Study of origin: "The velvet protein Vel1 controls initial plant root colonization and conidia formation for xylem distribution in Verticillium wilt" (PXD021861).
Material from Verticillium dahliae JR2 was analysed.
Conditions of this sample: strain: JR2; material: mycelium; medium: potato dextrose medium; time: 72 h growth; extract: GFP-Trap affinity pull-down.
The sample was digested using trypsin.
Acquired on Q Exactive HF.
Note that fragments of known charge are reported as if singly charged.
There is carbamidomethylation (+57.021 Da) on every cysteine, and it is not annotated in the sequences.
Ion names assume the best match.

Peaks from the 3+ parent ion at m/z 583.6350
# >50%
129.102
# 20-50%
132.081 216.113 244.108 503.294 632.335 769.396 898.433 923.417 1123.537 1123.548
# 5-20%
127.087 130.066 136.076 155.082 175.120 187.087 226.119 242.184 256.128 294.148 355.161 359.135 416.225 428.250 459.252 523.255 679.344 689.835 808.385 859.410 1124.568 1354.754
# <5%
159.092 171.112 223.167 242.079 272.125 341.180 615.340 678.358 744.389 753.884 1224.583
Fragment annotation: 175.120 [y1 +R] | 503.294 [y5] | 632.335 [y6 +E] | 769.396 [y7 +H] | 898.433 [y8 +E] | 1123.548 [y10 +PQ] | 1224.583 [y11 +T] | 689.835 [y13²⁺ +GP] | 753.884 [y14²⁺ +K] | 428.250 [b4] | 256.128 [internal GPT] | 355.161 [internal PQE]
Proposed peptide: [Acetyl]-SIKGPTPQEHEGSALR
Reliability: 99%
Next best: none in contention
PTMs: acetylation on the N-terminus; Formula: C74H121N23O26; Theoretical neutral mass: 1747.8853 Da; Backbone bonds with an ion: 10 of 15; From protein: 6,7-dimethyl-8-ribityllumazine synthase (BJF96_g2297, A0A2J8DMF5); Position in protein: 2-17; Species: Verticillium dahliae; Precursor neutral mass: 1747.883 Da; Order not shown by the fragments: S1-I2, P7-Q8, G12-L15